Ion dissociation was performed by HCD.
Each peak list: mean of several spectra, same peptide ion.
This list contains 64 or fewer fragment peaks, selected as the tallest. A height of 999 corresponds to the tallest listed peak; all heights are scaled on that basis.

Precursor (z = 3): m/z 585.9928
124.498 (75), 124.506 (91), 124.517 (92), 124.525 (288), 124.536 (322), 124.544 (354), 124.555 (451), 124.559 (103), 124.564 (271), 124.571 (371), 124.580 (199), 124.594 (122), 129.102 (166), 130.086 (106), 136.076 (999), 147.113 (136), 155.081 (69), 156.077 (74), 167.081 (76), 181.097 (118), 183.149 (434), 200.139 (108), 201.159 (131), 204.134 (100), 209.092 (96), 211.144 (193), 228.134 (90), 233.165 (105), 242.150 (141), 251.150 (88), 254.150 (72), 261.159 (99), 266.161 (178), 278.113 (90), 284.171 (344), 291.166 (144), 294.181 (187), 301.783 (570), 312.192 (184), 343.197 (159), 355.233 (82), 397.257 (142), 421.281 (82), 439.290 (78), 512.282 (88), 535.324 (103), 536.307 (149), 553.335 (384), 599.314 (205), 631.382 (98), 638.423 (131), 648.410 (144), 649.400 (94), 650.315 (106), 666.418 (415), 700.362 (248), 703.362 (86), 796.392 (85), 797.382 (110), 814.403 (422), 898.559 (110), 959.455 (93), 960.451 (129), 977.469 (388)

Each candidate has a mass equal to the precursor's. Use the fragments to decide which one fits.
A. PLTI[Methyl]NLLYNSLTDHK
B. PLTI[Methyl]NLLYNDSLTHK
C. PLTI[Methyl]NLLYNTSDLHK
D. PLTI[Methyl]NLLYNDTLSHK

Pick C, PLTI[Methyl]NLLYNTSDLHK. How many b and y ions match? 10 for A, 10 for B, 13 for C and 10 for D.

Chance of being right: 99%
Ions assigned: immonium Y (136.076); a2 (183.149); y7 (814.403); b6 (666.418); y8 (977.469); b5 (553.335); y2 (284.171); y6 (700.362); y5 (599.314); b2 (211.144); b3-H2O (294.181); b3 (312.192); y2-H2O (266.161); y1-H2O (129.102); TI[Methyl]N internal (343.197); b5-NH3 (536.307); b6-H2O (648.410); y3 (397.257); I[Methyl]N internal (242.150); y1 (147.113); a6 (638.423); y7-NH3 (797.382); NL-CO internal (200.139); y1-NH3 (130.086); b5-H2O (535.324); y8-H2O (959.455); YN internal (278.113); NL internal (228.134); LH internal (251.150); y4 (512.282); y7-H2O (796.392); I[Methyl]NL internal (355.233); b4-H2O (421.281); b4 (439.290)